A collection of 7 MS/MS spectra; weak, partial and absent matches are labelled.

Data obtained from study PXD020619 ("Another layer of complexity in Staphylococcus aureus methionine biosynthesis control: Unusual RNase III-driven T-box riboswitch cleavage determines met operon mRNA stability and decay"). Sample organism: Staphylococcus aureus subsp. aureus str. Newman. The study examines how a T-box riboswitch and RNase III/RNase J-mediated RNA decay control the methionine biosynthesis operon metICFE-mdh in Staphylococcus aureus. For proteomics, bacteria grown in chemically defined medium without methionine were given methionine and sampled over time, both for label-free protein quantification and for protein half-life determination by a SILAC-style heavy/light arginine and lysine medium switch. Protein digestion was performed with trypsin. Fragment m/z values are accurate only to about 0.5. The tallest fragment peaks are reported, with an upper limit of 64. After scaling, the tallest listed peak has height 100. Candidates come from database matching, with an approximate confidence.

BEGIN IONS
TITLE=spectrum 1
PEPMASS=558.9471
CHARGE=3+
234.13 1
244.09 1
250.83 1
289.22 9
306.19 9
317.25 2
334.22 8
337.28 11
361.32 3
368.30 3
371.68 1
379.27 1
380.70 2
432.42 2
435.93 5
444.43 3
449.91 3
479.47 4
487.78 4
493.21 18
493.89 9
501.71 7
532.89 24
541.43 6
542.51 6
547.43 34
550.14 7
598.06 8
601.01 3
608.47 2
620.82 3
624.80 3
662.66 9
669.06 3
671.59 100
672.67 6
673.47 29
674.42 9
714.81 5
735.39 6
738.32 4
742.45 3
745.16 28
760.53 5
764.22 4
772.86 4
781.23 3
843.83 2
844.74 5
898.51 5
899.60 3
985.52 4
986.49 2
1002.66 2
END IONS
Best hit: WFFDRYSPTTNIK, fairly high
Theoretical neutral mass: 1673.8202 Da
Explained intensity: 57%
Marked peaks: 306.19 = a2 | 334.22 = b2 | 337.28 = y6^2 | 380.70 = y7^2 | 493.21 = b7-18^2 or b7-17^2 | 501.71 = b7^2 | 598.06 = y10^2 | 601.01 = b9^2 | 662.66 = y11-18^2 | 671.59 = y11^2 | 673.47 = y6 | 674.42 = y6 iso1 | 735.39 = b5-17 | 745.16 = y12^2 | 760.53 = y7 | 1002.66 = b7

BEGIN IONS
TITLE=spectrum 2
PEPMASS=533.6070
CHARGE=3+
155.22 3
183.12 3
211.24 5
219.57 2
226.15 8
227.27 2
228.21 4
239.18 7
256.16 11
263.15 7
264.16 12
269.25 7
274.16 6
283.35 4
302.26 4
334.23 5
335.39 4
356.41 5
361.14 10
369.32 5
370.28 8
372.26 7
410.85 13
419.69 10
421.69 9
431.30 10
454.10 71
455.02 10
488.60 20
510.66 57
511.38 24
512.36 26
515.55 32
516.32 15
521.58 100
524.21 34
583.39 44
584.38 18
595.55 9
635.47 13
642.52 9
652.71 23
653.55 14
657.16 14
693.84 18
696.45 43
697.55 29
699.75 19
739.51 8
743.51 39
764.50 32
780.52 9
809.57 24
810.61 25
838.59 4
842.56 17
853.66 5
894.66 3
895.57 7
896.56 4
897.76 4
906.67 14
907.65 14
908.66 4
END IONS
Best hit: no confident match

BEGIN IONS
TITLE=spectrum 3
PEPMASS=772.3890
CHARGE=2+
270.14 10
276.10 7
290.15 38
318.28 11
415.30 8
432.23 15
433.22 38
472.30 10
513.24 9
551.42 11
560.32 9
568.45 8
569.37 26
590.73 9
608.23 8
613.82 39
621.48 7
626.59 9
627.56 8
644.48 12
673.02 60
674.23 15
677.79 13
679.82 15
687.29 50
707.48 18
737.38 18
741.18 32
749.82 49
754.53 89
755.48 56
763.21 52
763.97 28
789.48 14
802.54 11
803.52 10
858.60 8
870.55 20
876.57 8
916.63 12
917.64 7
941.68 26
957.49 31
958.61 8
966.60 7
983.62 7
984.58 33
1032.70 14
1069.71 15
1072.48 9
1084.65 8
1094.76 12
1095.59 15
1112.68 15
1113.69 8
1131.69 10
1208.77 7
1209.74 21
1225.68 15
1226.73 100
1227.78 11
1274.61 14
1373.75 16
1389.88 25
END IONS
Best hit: no reliable match

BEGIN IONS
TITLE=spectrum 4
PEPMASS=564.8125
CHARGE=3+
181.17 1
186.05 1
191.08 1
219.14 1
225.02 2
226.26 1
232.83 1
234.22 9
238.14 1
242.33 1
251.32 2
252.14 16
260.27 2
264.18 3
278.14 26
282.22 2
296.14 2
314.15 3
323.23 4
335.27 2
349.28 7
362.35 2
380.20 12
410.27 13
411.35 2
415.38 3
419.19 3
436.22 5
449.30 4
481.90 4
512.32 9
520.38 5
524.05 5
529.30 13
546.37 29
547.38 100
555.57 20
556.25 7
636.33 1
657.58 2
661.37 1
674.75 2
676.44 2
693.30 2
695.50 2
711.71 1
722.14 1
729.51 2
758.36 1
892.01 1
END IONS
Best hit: unidentified

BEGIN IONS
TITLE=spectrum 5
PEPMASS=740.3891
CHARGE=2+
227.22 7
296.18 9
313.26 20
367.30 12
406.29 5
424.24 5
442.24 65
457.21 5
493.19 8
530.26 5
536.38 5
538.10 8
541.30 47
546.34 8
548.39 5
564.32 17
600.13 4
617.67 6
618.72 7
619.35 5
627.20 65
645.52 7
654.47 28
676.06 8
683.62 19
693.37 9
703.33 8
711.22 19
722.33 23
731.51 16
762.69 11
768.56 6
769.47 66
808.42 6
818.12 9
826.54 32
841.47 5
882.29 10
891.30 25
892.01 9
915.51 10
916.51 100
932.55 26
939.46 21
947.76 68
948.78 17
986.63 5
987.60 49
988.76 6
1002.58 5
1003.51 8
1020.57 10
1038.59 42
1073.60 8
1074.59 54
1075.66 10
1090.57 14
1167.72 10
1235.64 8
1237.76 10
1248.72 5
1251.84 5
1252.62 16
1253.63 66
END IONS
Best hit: LAKDLMPEIYMR, low
Marked peaks: 296.18 = b3-17 | 313.26 = b3 | 541.30 = b5 | 564.32 = y4-18 | 654.47 = b6-18 | 693.37 = y5-18 | 711.22 = y5 | 731.51 = prec-18^2 | 769.47 = b7 | 808.42 = y6 | 939.46 = y7 | 1167.72 = y9

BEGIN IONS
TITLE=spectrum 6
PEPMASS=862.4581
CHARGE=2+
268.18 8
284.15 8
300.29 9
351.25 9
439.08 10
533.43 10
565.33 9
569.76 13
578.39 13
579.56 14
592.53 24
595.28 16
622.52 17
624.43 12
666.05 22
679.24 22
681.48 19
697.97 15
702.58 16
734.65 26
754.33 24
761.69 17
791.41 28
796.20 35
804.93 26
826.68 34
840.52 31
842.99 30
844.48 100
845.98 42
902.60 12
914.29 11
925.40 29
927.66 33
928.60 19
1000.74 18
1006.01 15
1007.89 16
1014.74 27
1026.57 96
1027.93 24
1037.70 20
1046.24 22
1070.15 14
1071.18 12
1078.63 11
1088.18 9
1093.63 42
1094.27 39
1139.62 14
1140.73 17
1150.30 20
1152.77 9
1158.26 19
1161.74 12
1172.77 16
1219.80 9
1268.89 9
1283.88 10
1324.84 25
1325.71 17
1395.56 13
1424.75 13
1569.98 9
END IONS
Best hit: unassigned

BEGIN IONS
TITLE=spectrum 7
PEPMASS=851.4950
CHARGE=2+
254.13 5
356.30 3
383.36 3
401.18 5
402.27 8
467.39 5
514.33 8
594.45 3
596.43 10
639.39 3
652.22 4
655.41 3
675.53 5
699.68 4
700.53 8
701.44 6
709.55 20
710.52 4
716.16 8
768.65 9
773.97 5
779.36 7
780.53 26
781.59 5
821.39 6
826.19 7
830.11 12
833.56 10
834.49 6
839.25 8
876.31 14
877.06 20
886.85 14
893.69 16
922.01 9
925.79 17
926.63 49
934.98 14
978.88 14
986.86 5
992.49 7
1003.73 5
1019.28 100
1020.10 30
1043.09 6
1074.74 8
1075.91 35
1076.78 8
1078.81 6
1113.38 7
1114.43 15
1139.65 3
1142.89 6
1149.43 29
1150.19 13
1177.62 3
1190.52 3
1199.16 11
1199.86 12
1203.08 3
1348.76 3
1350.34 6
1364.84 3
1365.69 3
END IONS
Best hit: unassigned